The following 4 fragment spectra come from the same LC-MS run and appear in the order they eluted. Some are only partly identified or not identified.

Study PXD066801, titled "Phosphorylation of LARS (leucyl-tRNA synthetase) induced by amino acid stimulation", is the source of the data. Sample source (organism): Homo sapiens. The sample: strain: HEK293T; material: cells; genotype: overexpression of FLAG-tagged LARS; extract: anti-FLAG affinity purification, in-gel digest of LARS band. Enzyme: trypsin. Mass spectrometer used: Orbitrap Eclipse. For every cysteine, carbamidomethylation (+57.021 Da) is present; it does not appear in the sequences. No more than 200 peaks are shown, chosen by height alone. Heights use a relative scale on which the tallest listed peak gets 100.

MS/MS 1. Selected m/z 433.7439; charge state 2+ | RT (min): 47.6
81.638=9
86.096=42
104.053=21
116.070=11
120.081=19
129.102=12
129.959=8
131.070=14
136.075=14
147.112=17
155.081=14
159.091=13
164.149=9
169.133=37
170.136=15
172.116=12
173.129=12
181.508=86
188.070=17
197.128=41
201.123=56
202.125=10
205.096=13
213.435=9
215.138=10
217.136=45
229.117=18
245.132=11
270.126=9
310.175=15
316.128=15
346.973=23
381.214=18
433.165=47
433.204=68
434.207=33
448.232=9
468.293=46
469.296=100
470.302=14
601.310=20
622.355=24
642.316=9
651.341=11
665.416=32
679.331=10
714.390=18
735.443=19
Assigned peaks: 86.096 is immonium L/I | 104.053 is immonium M | 129.102 is y1-H2O | 136.075 is immonium Y | 147.112 is y1 | 217.136 is a2 | 245.132 is b2 | 310.175 is y2 | 381.214 is y3 | 622.355 is y5 | 735.443 is y6
Candidate sequences:
1. MLIQAYK - more likely than not

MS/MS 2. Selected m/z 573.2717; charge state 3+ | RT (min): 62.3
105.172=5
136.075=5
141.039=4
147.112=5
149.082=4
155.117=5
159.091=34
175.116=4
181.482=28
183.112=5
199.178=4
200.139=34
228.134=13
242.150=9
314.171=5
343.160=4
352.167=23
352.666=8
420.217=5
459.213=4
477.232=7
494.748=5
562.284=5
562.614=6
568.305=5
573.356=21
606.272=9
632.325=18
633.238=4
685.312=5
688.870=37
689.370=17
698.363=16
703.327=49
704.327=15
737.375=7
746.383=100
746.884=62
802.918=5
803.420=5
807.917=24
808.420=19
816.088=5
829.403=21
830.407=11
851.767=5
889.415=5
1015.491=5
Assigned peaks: 136.075 is immonium Y | 147.112 is y1 | 159.091 is immonium W | 314.171 is b5++ | 343.160 is y6-H2O++ | 352.167 is y6++ | 352.666 is y6++ isotope | 459.213 is y4-H2O | 477.232 is y4 | 606.272 is y5 | 685.312 is b11++ | 698.363 is b6 | 703.327 is y6 | 704.327 is y6 isotope | 829.403 is b7 | 830.407 is b7 isotope | 889.415 is y7 | 1015.491 is b8
Candidate sequences:
1. LYNHVAMWPEQSDK - almost certain
Molecular formula: C77H112N20O23S; Explained intensity: 33%; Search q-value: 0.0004

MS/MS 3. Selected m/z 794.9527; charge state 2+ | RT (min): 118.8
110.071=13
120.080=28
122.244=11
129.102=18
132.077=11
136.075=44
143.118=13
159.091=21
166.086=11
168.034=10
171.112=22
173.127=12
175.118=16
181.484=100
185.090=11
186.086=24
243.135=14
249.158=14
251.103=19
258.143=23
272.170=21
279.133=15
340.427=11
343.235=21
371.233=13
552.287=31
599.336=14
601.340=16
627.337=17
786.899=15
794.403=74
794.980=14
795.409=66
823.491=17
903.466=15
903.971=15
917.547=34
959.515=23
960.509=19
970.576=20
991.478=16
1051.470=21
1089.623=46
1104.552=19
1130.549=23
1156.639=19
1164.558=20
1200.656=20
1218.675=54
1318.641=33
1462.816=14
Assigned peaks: 136.075 is immonium Y | 175.118 is y1 | 258.143 is b2 | 272.170 is y2 | 343.235 is a3 | 959.515 is b8
Candidate sequences:
1. EKLQYSIPMIIPR at M+1 - more likely than not

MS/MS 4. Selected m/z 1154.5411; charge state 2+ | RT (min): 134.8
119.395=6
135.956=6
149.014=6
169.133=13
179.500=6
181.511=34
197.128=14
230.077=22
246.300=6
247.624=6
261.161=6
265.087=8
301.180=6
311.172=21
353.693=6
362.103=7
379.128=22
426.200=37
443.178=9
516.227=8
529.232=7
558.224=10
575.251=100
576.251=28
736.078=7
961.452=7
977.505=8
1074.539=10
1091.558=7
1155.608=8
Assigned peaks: 169.133 is int. PV-CO | 197.128 is int. PV | 230.077 is int. ND | 261.161 is b2 | 265.087 is y2 | 311.172 is int. PVN | 362.103 is y3-NH3 | 379.128 is y3 | 426.200 is int. PVND | 443.178 is int. PETD | 558.224 is y5-NH3 | 575.251 is y5 | 576.251 is y5 isotope | 977.505 is b9 | 1074.539 is b10-NH3 | 1091.558 is b10
Candidate sequences:
1. FLLGNVADFNPETDSIPVNDM - highly likely
Molecular formula: C102H154N24O35S; Explained intensity: 73%; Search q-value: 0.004